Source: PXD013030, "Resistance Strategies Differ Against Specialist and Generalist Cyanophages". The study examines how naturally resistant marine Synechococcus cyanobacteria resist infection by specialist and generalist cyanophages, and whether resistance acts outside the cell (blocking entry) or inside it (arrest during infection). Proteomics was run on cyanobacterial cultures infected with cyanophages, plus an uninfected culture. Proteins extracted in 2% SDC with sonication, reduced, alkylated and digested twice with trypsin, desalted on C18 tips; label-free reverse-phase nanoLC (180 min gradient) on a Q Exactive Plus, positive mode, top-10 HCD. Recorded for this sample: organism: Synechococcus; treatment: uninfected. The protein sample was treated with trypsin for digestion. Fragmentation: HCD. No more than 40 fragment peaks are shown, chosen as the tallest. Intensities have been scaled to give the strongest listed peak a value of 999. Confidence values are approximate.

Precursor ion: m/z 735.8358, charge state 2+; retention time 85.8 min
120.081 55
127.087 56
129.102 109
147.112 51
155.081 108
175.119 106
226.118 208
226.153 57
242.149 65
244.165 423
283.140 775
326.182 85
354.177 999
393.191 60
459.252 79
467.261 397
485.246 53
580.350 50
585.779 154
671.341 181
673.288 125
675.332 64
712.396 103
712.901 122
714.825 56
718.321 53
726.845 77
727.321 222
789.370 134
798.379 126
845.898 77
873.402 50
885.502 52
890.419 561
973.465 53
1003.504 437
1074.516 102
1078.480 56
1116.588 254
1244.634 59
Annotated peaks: {"175.119": "y1", "393.191": "y3", "798.379": "y6", "585.779": "y9++", "673.288": "b6", "1078.480": "b9", "727.321": "precursor-NH3++"}
Peptide: NADRTDLYEMSR, probability 90%
Formula: C59H95N19O23S
Calculated mass: 1469.6569 Da
Explained intensity: 12%
Precursor neutral mass: 1469.657 Da
Order not shown by the fragments: N1-D3, R4-D6, L7-E9, M10-S11